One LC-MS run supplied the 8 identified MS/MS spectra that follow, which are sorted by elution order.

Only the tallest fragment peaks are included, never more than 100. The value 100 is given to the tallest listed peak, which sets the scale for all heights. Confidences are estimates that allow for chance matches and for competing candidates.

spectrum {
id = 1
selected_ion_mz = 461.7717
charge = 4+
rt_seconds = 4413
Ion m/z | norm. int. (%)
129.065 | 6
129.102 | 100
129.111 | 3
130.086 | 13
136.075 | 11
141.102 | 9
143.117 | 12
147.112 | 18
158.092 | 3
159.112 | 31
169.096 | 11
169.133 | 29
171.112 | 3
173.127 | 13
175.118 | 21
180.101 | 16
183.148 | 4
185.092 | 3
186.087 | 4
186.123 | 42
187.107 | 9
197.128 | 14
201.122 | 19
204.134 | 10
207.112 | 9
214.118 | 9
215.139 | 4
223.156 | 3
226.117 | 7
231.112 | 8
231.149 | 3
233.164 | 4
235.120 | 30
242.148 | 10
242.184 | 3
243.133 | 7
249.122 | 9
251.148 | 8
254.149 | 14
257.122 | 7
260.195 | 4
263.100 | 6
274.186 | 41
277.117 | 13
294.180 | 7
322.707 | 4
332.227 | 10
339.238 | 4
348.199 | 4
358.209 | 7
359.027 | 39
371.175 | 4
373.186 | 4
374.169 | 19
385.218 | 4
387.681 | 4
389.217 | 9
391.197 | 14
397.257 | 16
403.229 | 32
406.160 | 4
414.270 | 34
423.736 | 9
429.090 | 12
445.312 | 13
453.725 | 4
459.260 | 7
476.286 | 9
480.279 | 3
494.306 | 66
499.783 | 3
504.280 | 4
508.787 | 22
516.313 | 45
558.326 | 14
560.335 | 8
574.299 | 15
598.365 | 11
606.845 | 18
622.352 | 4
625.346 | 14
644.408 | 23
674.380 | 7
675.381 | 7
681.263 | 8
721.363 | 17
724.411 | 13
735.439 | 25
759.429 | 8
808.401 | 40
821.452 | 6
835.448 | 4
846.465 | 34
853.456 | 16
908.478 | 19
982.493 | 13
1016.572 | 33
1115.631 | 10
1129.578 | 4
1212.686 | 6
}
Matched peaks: 516.313 [y4] | 274.186 [y2] | 846.465 [y7] | 1016.572 [y9] | 403.229 [y3] | 644.408 [y5] | 508.787 [y9++] | 175.118 [y1] | 374.169 [b3-NH3] | 606.845 [y11++] | 391.197 [b3] | 254.149 [int PVG] | 558.326 [y10++] | 1115.631 [y10] | 423.736 [y7++] | 476.286 [a4] | 759.429 [y6] | 1212.686 [y11] | 339.238 [int IKP] | 373.186 [b3-H2O] | 385.218 [y3-H2O] | 504.280 [b4] | 322.707 [y5++] | 158.092 [y1-NH3] | 129.111 [immonium R] | 499.783 [y9-H2O++] | 480.279 [y8++]
Candidate: KFDIKPVGLSDKLEVR, 0.99

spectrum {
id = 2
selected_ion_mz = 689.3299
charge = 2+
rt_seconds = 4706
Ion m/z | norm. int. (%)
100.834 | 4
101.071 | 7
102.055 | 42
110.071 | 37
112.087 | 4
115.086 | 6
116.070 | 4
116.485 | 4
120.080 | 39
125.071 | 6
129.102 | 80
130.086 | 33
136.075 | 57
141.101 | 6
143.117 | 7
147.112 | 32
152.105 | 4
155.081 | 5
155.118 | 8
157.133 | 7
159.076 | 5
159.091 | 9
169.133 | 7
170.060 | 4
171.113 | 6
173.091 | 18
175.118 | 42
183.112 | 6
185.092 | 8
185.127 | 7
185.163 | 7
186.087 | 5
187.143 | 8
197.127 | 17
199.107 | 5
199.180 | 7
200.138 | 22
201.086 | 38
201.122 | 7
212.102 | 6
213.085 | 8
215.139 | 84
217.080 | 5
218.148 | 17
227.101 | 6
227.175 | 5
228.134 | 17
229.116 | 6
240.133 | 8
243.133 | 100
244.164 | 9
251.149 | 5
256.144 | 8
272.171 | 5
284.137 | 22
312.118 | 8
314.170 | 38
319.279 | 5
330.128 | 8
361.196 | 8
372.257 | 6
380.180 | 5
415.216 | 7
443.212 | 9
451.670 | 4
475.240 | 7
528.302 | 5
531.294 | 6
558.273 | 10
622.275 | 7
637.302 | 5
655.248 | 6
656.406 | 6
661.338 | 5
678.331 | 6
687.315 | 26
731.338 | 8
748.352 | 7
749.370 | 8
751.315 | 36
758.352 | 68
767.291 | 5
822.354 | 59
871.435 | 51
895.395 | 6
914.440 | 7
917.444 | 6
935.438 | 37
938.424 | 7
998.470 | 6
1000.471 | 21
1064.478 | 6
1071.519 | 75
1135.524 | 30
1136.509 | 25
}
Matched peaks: 243.133 [b2] | 215.139 [a2] | 1071.519 [y9-CH4SO] | 758.352 [y6-CH4SO] | 822.354 [y6] | 871.435 [y7-CH4SO] | 102.055 [immonium E] | 175.118 [y1] | 314.170 [b3] | 935.438 [y7] | 751.315 [y5] | 1135.524 [y9] | 687.315 [y5-CH4SO] | 558.273 [y4-CH4SO] | 159.091 [immonium W] | 443.212 [b4] | 361.196 [y2] | 330.128 [int EAE] | 312.118 [int EAE-H2O] | 475.240 [y3] | 622.275 [y4] | 415.216 [a4] | 1064.478 [y8] | 112.087 [immonium R-NH3]
Candidate: LEAELAEM(+15.99)NWR, 0.99

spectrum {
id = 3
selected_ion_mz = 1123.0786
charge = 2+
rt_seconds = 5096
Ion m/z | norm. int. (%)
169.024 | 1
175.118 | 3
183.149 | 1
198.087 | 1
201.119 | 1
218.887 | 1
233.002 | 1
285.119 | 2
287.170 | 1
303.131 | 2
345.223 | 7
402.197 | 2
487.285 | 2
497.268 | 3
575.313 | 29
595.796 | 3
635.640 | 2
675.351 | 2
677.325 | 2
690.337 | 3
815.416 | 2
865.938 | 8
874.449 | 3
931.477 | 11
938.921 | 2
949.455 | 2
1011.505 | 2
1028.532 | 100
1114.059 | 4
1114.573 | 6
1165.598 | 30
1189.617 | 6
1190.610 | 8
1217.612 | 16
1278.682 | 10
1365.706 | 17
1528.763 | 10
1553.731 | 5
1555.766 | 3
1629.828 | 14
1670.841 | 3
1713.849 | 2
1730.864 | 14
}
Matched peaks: 1028.532 [y10] | 1165.598 [y11] | 575.313 [y5] | 1365.706 [y13] | 1217.612 [b12] | 1730.864 [y16] | 1629.828 [y15] | 931.477 [y9] | 1278.682 [y12] | 1528.763 [y14] | 1190.610 [a12 isotope] | 865.938 [y16++] | 345.223 [y3] | 1189.617 [a12] | 1114.573 [prec-NH3++] | 1114.059 [prec-H2O++] | 690.337 [y6] | 1670.841 [b17] | 175.118 [y1] | 874.449 [y8] | 497.268 [b6-H2O] | 1713.849 [y16-NH3] | 1011.505 [y10-NH3] | 815.416 [y15++] | 949.455 [b10-H2O] | 303.131 [int SGTG] | 201.119 [b2]
Candidate: LSGTGVTTYSLHPGAIDTELGR, 0.99

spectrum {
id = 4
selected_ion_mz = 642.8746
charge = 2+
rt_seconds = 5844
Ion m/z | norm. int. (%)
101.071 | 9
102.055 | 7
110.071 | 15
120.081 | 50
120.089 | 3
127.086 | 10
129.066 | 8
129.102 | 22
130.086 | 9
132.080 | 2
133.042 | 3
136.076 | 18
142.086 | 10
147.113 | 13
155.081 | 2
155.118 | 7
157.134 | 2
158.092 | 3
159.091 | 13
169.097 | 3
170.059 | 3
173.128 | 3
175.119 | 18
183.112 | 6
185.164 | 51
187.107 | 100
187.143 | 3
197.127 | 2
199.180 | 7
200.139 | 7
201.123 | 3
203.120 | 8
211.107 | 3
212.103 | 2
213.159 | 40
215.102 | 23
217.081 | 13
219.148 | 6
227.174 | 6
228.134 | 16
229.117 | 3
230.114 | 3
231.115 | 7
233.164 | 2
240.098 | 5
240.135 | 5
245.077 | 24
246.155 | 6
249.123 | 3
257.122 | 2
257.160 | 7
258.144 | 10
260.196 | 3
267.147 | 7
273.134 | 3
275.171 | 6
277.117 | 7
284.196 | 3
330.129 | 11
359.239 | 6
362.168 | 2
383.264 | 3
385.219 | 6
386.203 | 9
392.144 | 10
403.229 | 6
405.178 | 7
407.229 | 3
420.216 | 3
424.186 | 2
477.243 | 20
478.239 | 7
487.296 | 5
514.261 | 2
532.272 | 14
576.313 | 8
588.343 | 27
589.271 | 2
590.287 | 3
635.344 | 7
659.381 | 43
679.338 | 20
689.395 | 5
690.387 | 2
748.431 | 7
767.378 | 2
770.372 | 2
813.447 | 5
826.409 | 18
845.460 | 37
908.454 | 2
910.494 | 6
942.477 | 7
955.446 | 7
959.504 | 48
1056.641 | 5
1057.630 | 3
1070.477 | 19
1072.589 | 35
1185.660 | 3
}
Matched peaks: 185.164 [a2] | 959.504 [y8] | 659.381 [y6] | 213.159 [b2] | 845.460 [y7] | 1072.589 [y9] | 588.343 [y5] | 175.119 [y1] | 159.091 [immonium W] | 101.071 [immonium Q] | 942.477 [y8-NH3] | 359.239 [y3] | 246.155 [y2] | 487.296 [y4] | 1185.660 [y10] | 158.092 [y1-NH3]
Candidate: VLLNWATQIAR, 0.99
Apparently also in the isolation window: DVDEFFEQQK (2+), giving 147.113 [y1] | 215.102 [b2] | 275.171 [y2] | 330.129 [b3] | 403.229 [y3] | 532.272 [y4] | 679.338 [y5] | 826.409 [y6] | 955.446 [y7] | 1070.477 [y8]

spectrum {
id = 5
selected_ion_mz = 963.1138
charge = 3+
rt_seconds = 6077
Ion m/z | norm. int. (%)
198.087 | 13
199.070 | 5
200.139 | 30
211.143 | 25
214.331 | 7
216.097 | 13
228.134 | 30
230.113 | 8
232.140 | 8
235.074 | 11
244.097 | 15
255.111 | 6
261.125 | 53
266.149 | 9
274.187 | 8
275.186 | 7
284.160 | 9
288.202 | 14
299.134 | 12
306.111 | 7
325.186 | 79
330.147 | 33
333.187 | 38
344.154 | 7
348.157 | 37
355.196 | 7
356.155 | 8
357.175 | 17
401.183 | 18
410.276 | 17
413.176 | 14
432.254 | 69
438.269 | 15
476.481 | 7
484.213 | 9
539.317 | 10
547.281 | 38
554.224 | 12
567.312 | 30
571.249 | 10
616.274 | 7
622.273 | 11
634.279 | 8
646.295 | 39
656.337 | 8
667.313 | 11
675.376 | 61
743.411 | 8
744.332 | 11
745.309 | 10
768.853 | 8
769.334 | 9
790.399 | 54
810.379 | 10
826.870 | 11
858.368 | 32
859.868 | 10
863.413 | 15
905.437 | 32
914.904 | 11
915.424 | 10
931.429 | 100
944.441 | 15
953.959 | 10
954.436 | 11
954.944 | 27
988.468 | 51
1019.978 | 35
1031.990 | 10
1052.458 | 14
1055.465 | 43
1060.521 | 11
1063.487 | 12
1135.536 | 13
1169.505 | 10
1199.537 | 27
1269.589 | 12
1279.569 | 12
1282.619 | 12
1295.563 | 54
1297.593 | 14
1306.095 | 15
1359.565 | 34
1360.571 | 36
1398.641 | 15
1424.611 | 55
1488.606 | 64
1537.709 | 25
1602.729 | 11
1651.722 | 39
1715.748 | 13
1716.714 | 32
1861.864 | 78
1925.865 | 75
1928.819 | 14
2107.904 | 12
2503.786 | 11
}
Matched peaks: 325.186 [int PIN] | 1861.864 [y16-CH4SO] | 1925.865 [y16] | 432.254 [y4] | 1488.606 [y12] | 675.376 [y6] | 1424.611 [y12-CH4SO] | 1295.563 [y11-CH4SO] | 790.399 [y7] | 261.125 [b2] | 988.468 [y9-CH4SO] | 1651.722 [y14-CH4SO] | 547.281 [y5] | 333.187 [y3] | 348.157 [b3] | 1360.571 [y11 isotope] | 1019.978 [y17++] | 1359.565 [y11] | 330.147 [b3-H2O] | 905.437 [y8] | 858.368 [y14++] | 567.312 [int PINIE] | 1199.537 [y10] | 401.183 [b4-H2O] | 357.175 [int NIE] | 944.441 [b9-H2O] | 438.269 [int IPIN] | 1052.458 [y9] | 1135.536 [y10-CH4SO] | 1715.748 [y14] | 1063.487 [y18++] | 954.436 [y16-H2O++] | 744.332 [b7-H2O] | 914.904 [y15++] | 745.309 [b7-NH3] | 284.160 [b3-CH4SO] | 634.279 [b6] | 232.140 [y2] | 616.274 [b6-H2O] | 306.111 [int M(+15.99)SA] | 344.154 [int NTQ] | 355.196 [b4-CH4SO]
Candidate: LM(+15.99)SANTQSIPINIEC(+57.02)FM(+15.99)DDKDVTGR, 0.99

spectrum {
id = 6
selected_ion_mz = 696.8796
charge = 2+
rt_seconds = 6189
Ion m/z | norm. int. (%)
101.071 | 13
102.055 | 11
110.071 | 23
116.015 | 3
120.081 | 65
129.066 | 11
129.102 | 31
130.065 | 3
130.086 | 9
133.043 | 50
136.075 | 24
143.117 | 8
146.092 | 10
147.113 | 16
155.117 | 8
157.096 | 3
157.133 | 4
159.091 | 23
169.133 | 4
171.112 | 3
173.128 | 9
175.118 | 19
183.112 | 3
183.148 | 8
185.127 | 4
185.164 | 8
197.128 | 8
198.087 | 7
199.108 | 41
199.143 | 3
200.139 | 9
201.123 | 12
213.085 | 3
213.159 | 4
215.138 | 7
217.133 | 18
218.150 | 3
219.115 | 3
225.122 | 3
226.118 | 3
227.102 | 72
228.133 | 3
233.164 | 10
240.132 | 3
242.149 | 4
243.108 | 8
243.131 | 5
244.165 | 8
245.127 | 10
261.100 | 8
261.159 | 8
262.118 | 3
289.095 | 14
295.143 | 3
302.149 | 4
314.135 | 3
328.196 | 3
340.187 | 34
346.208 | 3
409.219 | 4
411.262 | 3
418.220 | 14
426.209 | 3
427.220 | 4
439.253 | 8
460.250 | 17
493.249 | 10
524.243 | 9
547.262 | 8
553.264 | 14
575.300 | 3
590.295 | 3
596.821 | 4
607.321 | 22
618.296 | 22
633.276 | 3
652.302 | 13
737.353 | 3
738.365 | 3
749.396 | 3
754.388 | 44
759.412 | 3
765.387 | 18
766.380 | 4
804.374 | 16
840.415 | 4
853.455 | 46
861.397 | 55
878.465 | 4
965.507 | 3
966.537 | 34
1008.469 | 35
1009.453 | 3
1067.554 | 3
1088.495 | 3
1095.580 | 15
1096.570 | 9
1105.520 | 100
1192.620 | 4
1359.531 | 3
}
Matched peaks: 120.081 [immonium F] | 853.455 [y7] | 754.388 [y6] | 340.187 [int PEI] | 966.537 [y8] | 129.102 [y1-H2O] | 607.321 [y5] | 460.250 [y4] | 147.113 [y1] | 1095.580 [y9] | 101.071 [immonium Q] | 201.123 [b2] | 102.055 [immonium E] | 173.128 [a2] | 200.139 [y2-H2O] | 130.086 [y1-NH3] | 439.253 [int PEIV] | 596.821 [y10++] | 427.220 [b4] | 314.135 [int SPE] | 183.112 [b2-H2O] | 218.150 [y2] | 328.196 [y3-H2O] | 346.208 [y3] | 590.295 [y5-NH3]
Candidate: LSPEIVFFNQAK, 0.99

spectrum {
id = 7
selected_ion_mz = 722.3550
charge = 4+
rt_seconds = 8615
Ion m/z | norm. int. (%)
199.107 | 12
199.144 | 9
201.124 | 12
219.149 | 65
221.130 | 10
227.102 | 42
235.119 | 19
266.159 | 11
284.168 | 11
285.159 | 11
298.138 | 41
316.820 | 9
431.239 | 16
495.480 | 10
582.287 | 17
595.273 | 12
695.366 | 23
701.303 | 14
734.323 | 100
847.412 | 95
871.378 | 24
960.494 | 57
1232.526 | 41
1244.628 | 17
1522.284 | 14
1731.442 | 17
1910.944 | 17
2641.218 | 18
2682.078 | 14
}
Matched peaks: 734.323 [y6] | 847.412 [y7] | 219.149 [a2] | 960.494 [y8] | 227.102 [int EP] | 298.138 [int PEA] | 1232.526 [b10] | 235.119 [int PH] | 1244.628 [y11] | 582.287 [int PEALGN] | 431.239 [y3] | 199.107 [int EP-CO] | 201.124 [int VT] | 284.168 [y2] | 266.159 [y2-H2O]
Candidate: FVDPHVTC(+57.02)FEPEALGNLIIGMDFHK, 0.90

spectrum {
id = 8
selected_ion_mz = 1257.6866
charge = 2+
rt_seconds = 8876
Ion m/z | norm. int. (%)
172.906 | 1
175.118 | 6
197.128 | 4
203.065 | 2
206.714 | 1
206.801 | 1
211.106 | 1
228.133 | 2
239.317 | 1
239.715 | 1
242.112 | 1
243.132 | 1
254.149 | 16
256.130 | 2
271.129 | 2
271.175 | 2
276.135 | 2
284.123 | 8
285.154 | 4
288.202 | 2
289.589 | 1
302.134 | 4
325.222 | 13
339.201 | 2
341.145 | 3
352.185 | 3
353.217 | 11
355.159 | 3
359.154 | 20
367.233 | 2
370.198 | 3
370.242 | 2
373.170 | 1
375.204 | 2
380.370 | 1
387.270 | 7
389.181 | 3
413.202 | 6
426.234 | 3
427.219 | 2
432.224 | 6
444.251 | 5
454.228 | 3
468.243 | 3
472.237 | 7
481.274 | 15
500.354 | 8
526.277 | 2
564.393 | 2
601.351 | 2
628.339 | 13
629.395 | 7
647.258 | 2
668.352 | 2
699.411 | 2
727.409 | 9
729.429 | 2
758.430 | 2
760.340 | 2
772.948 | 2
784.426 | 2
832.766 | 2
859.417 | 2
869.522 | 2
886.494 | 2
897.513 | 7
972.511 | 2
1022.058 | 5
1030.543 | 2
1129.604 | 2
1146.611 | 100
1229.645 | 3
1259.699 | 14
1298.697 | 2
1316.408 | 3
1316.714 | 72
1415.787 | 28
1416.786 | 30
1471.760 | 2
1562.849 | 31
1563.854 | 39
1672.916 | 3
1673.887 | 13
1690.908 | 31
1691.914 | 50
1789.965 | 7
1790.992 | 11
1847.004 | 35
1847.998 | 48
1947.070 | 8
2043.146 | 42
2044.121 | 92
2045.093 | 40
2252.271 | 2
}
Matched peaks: 1146.611 [y9] | 1316.714 [y11] | 1691.914 [y14 isotope] | 1847.998 [y16 isotope] | 1563.854 [y13 isotope] | 1847.004 [y16] | 1562.849 [y13] | 1690.908 [y14] | 1416.786 [y12 isotope] | 1415.787 [y12] | 359.154 [b4] | 254.149 [int PVG] | 481.274 [int PVGVQ] | 1259.699 [y10] | 1673.887 [y14-NH3] | 628.339 [int PVGVQF] | 353.217 [int PVGV] | 284.123 [b3-H2O] | 500.354 [y4] | 472.237 [b5] | 1789.965 [y15] | 387.270 [y3] | 629.395 [y5] | 432.224 [int GVQF] | 175.118 [y1] | 1022.058 [y18++] | 197.128 [int PV] | 302.134 [b3] | 285.154 [int GVQ] | 1672.916 [y14-H2O] | 389.181 [int PYQ] | 341.145 [b4-H2O] | 454.228 [b5-H2O] | 668.352 [b7] | 288.202 [y2] | 1298.697 [y11-H2O] | 758.430 [y6] | 886.494 [y7] | 375.204 [int VQF] | 228.133 [int VQ] | 271.175 [y2-NH3] | 370.242 [y3-NH3] | 367.233 [int VGLP] | 203.065 [b2] | 276.135 [int QF] | 243.132 [int EL]
Candidate: DSVGLPVGVQFVGLPYQEELVLR, 0.99

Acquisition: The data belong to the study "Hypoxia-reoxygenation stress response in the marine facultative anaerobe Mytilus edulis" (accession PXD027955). Taxon: Mytilus edulis. Proteolysis was carried out with trypsin. Measurements were performed with Q Exactive as the instrument.